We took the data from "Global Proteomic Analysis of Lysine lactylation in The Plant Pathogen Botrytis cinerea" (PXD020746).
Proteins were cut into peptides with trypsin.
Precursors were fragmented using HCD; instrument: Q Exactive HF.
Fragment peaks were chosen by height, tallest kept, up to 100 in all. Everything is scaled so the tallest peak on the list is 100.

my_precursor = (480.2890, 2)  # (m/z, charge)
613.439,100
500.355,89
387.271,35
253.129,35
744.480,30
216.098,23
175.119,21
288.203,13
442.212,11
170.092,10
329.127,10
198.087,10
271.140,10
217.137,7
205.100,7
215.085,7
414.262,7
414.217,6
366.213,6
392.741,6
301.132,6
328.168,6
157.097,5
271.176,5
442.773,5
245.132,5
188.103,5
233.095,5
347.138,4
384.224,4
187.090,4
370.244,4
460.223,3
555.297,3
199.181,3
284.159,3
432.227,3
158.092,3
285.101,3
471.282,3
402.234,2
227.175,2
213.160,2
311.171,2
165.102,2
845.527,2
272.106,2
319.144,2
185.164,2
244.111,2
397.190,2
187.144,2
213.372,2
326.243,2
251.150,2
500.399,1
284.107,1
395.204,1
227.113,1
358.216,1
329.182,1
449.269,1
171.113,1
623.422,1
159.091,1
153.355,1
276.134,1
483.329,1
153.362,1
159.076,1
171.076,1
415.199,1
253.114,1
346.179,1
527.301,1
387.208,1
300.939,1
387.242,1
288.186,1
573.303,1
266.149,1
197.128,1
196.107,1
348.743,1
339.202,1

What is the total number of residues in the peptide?
It has 9 residues.

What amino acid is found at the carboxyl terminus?
R = arginine.

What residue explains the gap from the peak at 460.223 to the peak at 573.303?
It works out to 113.080, which fits leucine or isoleucine (L/I) (residue mass 113.084).

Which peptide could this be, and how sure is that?
GGTMLIVLR
Posterior probability: 99%

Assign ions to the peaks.
613.439  y_5
500.355  y_4
387.271  y_3
744.480  y_6
216.098  b_3
175.119  y_1
288.203  y_2
442.212  b_5-H2O
329.127  b_4-H2O
198.087  b_3-H2O
217.137  int ML-CO
205.100  int TM-CO
215.085  int TM-H2O
414.262  y_7-H2O²⁺
328.168  int TML-H2O
271.176  y_2-NH3
442.773  y_8-H2O²⁺
245.132  int ML
188.103  a_3
233.095  int TM
347.138  b_4
370.244  y_3-NH3
460.223  b_5
555.297  b_6-H2O
199.181  int LI-CO
432.227  a_5
158.092  y_1-NH3
471.282  precursor-H2O²⁺
227.175  int LI
213.160  int IV
845.527  y_7
319.144  a_4
185.164  int IV-CO
326.243  int LIV
358.216  int MLI
483.329  y_4-NH3
159.076  int GT
346.179  int TML
573.303  b_6

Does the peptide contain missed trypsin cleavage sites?
Count: 0.